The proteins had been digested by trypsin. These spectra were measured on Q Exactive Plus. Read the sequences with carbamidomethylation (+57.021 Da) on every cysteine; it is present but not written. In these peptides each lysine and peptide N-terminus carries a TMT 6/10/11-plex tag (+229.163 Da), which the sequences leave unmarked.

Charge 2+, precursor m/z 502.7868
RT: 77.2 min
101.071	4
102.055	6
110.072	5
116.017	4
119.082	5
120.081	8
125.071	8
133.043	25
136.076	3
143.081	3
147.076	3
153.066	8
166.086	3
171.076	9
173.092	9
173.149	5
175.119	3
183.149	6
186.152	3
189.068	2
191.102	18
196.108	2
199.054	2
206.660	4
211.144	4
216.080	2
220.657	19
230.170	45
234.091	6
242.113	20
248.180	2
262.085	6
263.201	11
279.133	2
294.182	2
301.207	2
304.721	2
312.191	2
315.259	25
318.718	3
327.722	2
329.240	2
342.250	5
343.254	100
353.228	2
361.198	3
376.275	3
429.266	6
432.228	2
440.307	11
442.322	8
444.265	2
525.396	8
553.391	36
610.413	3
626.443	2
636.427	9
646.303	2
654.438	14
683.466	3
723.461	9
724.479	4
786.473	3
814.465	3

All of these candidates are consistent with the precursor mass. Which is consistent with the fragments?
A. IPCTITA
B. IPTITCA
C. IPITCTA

Answer: C, IPITCTA. The number of matched b and y ions is 4 for A, 3 for B and 6 for C.

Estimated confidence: 0.90
Fragment assignments:
imm C(cam): 133.04
y2-H2O: 173.09
int PI-CO: 183.15
y2: 191.10
int PI: 211.14
whole tag: 230.17
int TC-CO: 234.09
int TC: 262.09
int PIT-H2O: 294.18
int PIT: 312.19
a1: 315.26
b1: 343.25
b2: 440.31
a3: 525.40
b3: 553.39
a4: 626.44
b4-H2O: 636.43
b4: 654.44
a5: 786.47
b5: 814.47